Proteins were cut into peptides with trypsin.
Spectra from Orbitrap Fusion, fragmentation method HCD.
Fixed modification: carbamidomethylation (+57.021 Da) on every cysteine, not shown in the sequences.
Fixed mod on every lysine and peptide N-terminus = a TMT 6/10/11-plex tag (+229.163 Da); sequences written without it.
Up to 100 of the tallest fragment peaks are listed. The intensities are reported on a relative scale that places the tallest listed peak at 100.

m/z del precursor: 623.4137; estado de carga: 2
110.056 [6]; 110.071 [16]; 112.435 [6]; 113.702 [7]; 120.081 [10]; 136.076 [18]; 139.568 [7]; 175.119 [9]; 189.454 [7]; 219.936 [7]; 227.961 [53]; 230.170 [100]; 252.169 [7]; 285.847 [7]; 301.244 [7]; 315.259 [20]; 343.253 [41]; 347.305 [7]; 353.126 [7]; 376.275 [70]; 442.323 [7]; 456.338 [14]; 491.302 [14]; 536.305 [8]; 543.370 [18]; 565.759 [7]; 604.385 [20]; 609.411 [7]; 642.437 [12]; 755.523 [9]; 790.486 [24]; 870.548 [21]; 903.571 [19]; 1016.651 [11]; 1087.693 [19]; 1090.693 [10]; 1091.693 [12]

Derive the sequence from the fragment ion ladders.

For precursor m/z 623.4137 and charge 2+: neutral mass 1244.813 Da.

y ladder, starting at 19.018 for water plus a proton, read from the C-terminus:
y1 376.275: +357.257 = K(+229.16)
y2 491.302: +115.027 = D
y3 604.385: +113.083 = L/I
y5 790.486: +186.101 = possibly S + V
y6 903.571: +113.085 = L/I
Intact peptide (MH+) less the final y ion: 342.25 = L/I with the terminal +229.16

b ions: N-terminus first, starting mass one proton (1.007):
b1 343.253: +342.246 = L/I with the terminal +229.16
b2 456.338: +113.085 = L/I
b3 543.370: +87.032 = S
b4 642.437: +99.067 = V
b5 755.523: +113.086 = L/I
b6 870.548: +115.025 = D
Step from the final b ion to the whole peptide (MH+ - H2O): 357.26 = K(+229.16)

For the matched peptide, LLSVLDK, the calculated mass is 1244.811 Da. The steps do not tell L from I, so the letters chosen there are not shown by the ladders.

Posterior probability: 99%
Fragment annotation:
376.275  y1
491.302  y2
604.385  y3
790.486  y5
903.571  y6
343.253  b1
456.338  b2
543.370  b3
642.437  b4
755.523  b5
870.548  b6
315.259  a1
230.170  whole tag